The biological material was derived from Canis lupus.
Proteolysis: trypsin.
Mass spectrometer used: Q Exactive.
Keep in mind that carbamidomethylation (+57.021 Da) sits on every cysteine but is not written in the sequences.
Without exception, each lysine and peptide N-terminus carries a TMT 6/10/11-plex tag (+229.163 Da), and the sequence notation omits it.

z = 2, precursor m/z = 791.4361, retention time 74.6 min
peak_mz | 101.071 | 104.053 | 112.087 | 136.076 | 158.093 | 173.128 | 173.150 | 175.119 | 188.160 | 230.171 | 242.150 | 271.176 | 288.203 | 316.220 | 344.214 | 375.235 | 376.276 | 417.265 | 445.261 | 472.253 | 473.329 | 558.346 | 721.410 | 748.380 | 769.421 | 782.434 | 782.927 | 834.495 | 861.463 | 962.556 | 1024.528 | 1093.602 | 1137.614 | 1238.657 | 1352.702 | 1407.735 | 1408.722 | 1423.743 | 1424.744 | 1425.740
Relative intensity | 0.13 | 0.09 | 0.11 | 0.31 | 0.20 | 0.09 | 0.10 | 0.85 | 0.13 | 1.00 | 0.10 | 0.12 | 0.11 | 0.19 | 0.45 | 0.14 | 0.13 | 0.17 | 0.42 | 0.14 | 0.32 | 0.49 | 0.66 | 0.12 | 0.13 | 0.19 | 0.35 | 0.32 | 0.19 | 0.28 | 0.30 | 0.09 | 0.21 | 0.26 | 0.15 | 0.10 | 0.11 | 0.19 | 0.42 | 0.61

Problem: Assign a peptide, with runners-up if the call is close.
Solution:
1. NTLYLQMNSLR - 99%

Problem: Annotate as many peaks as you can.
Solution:
- immonium Q, 101.071
- immonium M, 104.053
- immonium R-NH3, 112.087
- immonium Y, 136.076
- y1-NH3, 158.093
- y1, 175.119
- whole tag, 230.171
- int. LQ, 242.150
- y2-NH3, 271.176
- y2, 288.203
- a1, 316.220
- b1, 344.214
- y3, 375.235
- a2, 417.265
- b2, 445.261
- y4-NH3, 472.253
- b3, 558.346
- b4, 721.410
- y6, 748.380
- parent-H2O²⁺, 782.434
- parent-NH3²⁺, 782.927
- b5, 834.495
- y7, 861.463
- b6, 962.556
- y8, 1024.528
- b7, 1093.602
- y9, 1137.614
- y10, 1238.657

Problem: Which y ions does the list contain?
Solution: y1, y2, y3, y6, y7, y8, y9 and y10.

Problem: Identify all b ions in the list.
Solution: b1, b2, b3, b4, b5, b6 and b7.